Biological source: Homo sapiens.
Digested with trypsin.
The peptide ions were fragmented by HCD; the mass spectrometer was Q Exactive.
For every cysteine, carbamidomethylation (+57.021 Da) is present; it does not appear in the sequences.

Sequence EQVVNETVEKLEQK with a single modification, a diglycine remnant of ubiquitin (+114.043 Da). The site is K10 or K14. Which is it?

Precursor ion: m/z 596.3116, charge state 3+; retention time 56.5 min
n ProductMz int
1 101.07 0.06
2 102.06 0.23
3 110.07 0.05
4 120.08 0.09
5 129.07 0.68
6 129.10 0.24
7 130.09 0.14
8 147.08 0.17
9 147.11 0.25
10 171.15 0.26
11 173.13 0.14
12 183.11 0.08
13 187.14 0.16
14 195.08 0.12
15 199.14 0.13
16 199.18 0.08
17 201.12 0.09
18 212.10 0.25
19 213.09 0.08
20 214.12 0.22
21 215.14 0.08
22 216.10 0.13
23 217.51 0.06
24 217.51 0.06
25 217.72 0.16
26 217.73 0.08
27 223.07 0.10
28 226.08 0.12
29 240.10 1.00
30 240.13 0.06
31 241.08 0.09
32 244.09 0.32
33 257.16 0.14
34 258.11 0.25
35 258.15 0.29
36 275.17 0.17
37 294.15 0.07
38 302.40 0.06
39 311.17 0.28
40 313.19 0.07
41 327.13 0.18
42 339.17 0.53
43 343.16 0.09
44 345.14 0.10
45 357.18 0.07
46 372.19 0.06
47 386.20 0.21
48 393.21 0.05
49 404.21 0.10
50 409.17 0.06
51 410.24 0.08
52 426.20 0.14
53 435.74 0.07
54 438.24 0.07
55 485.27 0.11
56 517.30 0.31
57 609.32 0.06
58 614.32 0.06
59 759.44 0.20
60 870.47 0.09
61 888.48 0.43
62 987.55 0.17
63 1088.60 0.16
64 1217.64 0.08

y1 at 147.11, y2 at 275.17 and y4 at 517.30 can be explained by K10 but not by K14. Site: K10. Peptide: EQVVNETVEK(+114.04)LEQK.

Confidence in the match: 99%
Interpreted peaks: imm. Q (101.07); a1 (102.06); y1-H2O (129.10); y1-NH3 (130.09); y1 (147.11); int VV-CO (171.15); int TV-CO (173.13); int TV-H2O (183.11); int VV (199.14); int TV (201.12); int VN (214.12); int NE-CO (216.10); int NE-H2O (226.08); b2-H2O (240.10); b2-NH3 (241.08); int NE (244.09); y2-H2O (257.16); b2 (258.11); y2-NH3 (258.15); y2 (275.17); int VVN (313.19); int NET-H2O (327.13); b3-H2O (339.17); int VNE (343.16); int NET (345.14); b3 (357.18); int EK(+114.04) (372.19); y3-H2O (386.20); y3 (404.21); y6-H2O++ (435.74); b4-H2O (438.24); y7-H2O++ (485.27); y4 (517.30); y9++ (609.32); int EK(+114.04)LE (614.32); y5 (759.44); y6-H2O (870.47); y6 (888.48); y7 (987.55); y8 (1088.60); y9 (1217.64)